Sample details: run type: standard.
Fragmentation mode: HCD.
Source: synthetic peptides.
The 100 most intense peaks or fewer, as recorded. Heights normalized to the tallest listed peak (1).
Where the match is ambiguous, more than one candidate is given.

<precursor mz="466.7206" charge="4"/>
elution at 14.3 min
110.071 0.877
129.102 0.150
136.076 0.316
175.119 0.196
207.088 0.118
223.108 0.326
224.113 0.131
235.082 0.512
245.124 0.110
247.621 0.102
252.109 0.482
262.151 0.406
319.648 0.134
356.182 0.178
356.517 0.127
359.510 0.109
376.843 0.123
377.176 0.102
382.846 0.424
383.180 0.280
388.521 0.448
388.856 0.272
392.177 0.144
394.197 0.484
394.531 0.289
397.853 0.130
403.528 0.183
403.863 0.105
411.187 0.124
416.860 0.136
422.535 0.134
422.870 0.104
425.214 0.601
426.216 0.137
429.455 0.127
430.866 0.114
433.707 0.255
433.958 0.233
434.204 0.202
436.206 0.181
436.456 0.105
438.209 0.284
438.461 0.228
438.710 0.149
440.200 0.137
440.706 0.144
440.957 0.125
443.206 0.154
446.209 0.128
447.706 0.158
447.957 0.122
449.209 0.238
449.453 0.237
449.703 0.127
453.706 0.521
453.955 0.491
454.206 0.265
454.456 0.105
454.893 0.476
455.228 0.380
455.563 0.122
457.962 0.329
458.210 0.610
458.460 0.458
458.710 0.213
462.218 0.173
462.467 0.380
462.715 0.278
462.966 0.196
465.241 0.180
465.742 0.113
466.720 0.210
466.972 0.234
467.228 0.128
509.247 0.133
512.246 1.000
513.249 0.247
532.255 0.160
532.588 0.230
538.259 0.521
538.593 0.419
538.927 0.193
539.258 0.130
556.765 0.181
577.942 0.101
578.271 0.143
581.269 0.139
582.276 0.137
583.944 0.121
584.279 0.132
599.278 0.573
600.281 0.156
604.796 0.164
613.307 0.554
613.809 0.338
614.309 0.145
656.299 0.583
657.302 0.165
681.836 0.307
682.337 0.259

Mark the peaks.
{"110.071": "Imm-H", "136.076": "Imm-Y", "175.119": "y1", "235.082": "b2-NH3", "245.124": "y2-NH3", "247.621": "y4-H2O++", "252.109": "b2", "262.151": "y2", "319.648": "y6-H2O++", "403.528": "b9+++", "403.863": "b9+++ 13C", "422.535": "b10+++", "422.870": "b10+++ 13C", "425.214": "y3", "426.216": "y3 13C", "438.209": "y14++++", "438.461": "y14++++ 13C", "438.710": "y14++++ 13C2", "454.893": "y11+++", "455.228": "y11+++ 13C", "455.563": "y11+++ 13C2", "462.218": "precursor-H2O++++", "462.467": "precursor-NH3++++", "462.715": "precursor-NH3++++ 13C", "462.966": "precursor-NH3++++ 13C2", "466.720": "precursor++++", "466.972": "precursor++++ 13C", "509.247": "y12+++", "512.246": "y4", "513.249": "y4 13C", "538.259": "y13+++", "538.593": "y13+++ 13C", "538.927": "y13+++ 13C2", "539.258": "y13+++ 13C3", "556.765": "y9++", "581.269": "y5-H2O", "583.944": "y14+++", "584.279": "y14+++ 13C", "599.278": "y5", "600.281": "y5 13C", "613.307": "y10++", "613.809": "y10++ 13C", "614.309": "y10++ 13C2", "656.299": "y6", "657.302": "y6 13C", "681.836": "y11++", "682.337": "y11++ 13C"}

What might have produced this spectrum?
- NHSYHLRYHGSSYSR | confident